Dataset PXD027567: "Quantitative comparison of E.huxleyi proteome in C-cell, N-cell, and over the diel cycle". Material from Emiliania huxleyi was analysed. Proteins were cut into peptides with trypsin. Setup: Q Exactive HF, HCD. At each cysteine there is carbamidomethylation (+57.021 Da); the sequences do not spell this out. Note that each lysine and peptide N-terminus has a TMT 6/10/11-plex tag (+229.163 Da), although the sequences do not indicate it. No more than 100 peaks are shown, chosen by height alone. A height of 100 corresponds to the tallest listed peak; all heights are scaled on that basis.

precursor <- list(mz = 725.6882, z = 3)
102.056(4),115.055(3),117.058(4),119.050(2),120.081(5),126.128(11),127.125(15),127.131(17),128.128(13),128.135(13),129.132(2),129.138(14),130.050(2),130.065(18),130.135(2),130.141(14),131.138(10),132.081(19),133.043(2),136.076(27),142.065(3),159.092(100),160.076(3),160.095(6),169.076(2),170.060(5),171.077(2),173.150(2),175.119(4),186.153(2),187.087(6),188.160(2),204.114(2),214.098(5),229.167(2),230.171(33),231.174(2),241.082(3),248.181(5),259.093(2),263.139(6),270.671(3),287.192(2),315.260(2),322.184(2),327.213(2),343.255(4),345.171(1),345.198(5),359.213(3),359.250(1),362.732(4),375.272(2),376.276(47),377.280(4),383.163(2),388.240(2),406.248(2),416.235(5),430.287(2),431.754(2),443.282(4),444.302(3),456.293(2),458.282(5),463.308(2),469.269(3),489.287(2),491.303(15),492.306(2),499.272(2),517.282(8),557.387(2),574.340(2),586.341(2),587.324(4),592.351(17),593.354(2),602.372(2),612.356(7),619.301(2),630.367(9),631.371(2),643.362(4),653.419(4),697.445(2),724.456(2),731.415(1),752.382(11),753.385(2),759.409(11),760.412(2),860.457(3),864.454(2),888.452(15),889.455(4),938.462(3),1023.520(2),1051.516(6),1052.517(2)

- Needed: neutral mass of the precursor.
  In daltons, 2174.043, from (m/z − 1.00728) × 3.

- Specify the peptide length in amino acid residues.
  The peptide is 13 residues long.

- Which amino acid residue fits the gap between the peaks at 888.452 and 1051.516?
  The step is 163.064; tyrosine (Y) has residue mass 163.063 and matches it.

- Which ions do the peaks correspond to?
  102.056 Imm-E; 126.128 tag reporter; 127.125 tag reporter; 127.131 tag reporter; 128.128 tag reporter; 128.135 tag reporter; 129.132 tag reporter; 129.138 tag reporter; 130.135 tag reporter; 130.141 tag reporter; 131.138 tag reporter; 133.043 Imm-C(cam); 136.076 Imm-Y; 159.092 Imm-W; 160.095 Imm-W iso1; 230.171 tag ion; 231.174 tag ion iso1; 241.082 EE-H2O internal; 259.093 EE internal; 287.192 b1; 359.250 y1-NH3; 376.276 y1; 377.280 y1 iso1; 388.240 a2; 416.235 b2; 489.287 a3; 491.303 y2; 492.306 y2 iso1; 499.272 b3-H2O; 517.282 b3; 574.340 y3-H2O; 592.351 y3; 593.354 y3 iso1; 602.372 a4; 612.356 b4-H2O; 630.367 b4; 631.371 b4 iso1; 731.415 a5; 752.382 y4; 753.385 y4 iso1; 759.409 b5; 760.412 b5 iso1; 860.457 a6; 888.452 b6; 889.455 b6 iso1; 938.462 y5; 1023.520 a7; 1051.516 b7; 1052.517 b7 iso1

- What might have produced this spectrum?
  1) GETLEEYWWCTDK	confident

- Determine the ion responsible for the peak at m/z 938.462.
  m/z 938.462 is due to y5, that is, the last 5 residues (WCTDK), charge 1+.